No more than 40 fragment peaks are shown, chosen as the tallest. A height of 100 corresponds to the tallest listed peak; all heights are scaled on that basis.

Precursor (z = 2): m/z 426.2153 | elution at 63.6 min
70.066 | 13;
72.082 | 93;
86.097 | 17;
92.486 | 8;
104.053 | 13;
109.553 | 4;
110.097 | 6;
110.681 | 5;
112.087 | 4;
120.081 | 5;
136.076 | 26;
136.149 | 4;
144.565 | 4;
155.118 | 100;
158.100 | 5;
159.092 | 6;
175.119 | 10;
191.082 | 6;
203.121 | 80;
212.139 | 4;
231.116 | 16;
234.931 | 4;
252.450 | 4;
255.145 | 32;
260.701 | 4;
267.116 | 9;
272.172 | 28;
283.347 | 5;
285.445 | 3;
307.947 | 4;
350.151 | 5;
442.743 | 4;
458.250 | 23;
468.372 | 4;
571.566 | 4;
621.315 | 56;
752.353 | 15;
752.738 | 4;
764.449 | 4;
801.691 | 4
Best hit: MVGFGANR
Reliability: possible, 50%
Not ruled out: something unlisted (possible, 50%)
Fragment matches:
72.082  Imm-V
104.053  Imm-M
112.087  Imm-R-17
120.081  Imm-F
175.119  y1
203.121  a2
231.116  b2
621.315  y6

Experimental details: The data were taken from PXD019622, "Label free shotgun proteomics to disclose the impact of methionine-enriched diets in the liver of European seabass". Species: Dicentrarchus labrax. Sample conditions: material: liver; time: 85 days of feeding. enzyme=trypsin. Acquired on Q Exactive.